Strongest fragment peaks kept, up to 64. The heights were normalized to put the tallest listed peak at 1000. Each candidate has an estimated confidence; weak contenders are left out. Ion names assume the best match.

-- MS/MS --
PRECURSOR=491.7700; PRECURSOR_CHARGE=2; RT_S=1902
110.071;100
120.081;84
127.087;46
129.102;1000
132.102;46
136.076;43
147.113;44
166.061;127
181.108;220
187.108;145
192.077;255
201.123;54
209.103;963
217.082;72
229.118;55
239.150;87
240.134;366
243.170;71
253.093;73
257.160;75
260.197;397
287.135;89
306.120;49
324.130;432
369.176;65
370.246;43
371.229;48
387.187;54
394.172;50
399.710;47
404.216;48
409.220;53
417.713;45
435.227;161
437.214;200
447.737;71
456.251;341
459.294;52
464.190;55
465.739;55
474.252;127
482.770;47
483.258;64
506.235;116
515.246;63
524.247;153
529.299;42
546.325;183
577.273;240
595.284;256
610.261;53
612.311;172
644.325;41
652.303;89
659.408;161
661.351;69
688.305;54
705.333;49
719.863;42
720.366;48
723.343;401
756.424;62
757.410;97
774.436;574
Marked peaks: y1 at 147.113; y2 at 260.197; y6 at 659.408; b3 at 324.130; b6 at 595.284; b7 at 723.343; y1-H2O at 129.102; y2-NH3 at 243.170; y3-H2O at 370.246; y3-NH3 at 371.229; b3-H2O at 306.120; b5-H2O at 464.190; b6-H2O at 577.273; b7-H2O at 705.333; precursor-NH3++ at 483.258; imm H at 110.071
ID: HEGGTIQLK, confident
Modifications: none; Chemical formula: C42H71N13O14; Share of listed intensity explained: 36%; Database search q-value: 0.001; Source protein: Trophinin (TRO, Q12816); Observed mass: 981.525 Da

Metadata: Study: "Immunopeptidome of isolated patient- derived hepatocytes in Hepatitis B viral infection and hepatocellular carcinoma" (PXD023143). Taxonomy: Homo sapiens. Sample conditions: extract: HLA-I bound peptides (immunoprecipitation). Enzyme field: none; sample not digested. Spectra were acquired by HCD fragmentation; the instrument was Orbitrap Fusion Lumos.